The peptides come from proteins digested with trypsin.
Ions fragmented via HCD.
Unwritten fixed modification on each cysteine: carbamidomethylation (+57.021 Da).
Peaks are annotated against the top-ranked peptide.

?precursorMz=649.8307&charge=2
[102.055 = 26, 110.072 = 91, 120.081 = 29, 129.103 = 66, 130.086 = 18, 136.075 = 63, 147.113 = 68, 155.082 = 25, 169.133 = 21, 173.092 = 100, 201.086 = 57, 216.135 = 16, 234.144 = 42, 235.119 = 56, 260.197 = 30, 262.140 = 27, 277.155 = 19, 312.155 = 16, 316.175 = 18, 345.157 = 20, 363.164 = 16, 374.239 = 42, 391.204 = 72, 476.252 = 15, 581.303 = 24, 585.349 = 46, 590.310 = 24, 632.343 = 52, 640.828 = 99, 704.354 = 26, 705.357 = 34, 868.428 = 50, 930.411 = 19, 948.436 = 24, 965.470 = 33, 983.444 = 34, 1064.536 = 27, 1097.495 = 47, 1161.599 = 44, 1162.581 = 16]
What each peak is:
y1	147.113
y2	234.144
y9	965.470
y10	1064.536
y11	1161.599
y11++	581.303
b2	235.119
y1-H2O	129.103
y1-NH3	130.086
y2-H2O	216.135
b3-H2O	316.175
b9-H2O	948.436
parent-H2O++	640.828
internal PVD	312.155
immonium E	102.055
immonium H	110.072
Peptide candidates:
#1 HPVDITESSVSK, probability 90%
Modifications: none
Formula: C55H91N15O21
Bond coverage: 5 of 11
Precursor neutral mass: 1297.647 Da
Residues whose order the peaks leave open: D4-V10